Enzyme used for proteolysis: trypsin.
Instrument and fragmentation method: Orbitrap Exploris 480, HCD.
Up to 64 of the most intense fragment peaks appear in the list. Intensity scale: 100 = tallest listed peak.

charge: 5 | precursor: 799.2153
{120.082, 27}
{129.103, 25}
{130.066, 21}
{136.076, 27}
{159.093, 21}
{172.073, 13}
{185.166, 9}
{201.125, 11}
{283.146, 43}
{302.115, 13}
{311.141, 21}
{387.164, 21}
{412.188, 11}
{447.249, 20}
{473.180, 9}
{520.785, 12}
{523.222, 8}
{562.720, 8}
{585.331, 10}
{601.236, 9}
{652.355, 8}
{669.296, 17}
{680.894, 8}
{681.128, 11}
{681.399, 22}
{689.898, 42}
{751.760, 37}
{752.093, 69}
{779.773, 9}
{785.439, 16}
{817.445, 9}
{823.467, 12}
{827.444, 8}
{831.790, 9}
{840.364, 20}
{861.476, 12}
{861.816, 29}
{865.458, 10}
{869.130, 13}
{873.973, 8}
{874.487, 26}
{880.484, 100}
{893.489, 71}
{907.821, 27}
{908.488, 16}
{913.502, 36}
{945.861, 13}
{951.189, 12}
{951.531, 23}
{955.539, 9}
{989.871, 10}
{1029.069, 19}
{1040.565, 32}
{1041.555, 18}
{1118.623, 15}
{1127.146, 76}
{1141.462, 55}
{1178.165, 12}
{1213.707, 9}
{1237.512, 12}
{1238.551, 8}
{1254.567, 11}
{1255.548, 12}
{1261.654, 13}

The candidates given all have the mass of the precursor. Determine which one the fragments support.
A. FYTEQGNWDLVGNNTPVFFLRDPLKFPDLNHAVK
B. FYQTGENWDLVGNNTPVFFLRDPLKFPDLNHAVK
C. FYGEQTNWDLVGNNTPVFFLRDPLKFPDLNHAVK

(A)
Per candidate, the matched b and y ions number 22 for A, 20 for B and 20 for C.

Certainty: very high
Annotated peaks: [(120.082, "F immonium"), (129.103, "y1-H2O"), (136.076, "Y immonium"), (159.093, "W immonium"), (172.073, "int. GN"), (283.146, "a2"), (302.115, "int. WD"), (311.141, "b2"), (387.164, "int. GNNT"), (412.188, "b3"), (447.249, "y8++"), (473.180, "int. GNWD"), (520.785, "y9++"), (523.222, "b4-H2O"), (669.296, "b5"), (680.894, "y12-H2O++"), (681.399, "y6"), (689.898, "y12++"), (751.760, "y19+++"), (752.093, "y19+++ 13C"), (785.439, "y20+++"), (823.467, "y21+++"), (840.364, "b7"), (861.476, "y22+++"), (861.816, "y22+++ 13C"), (880.484, "y23+++"), (893.489, "y8"), (913.502, "y24+++"), (951.189, "y25+++"), (951.531, "y25+++ 13C"), (955.539, "y16++"), (1029.069, "y17++"), (1040.565, "y9"), (1118.623, "y19-NH3++"), (1127.146, "y19++"), (1141.462, "b9"), (1237.512, "b10-NH3"), (1254.567, "b10")]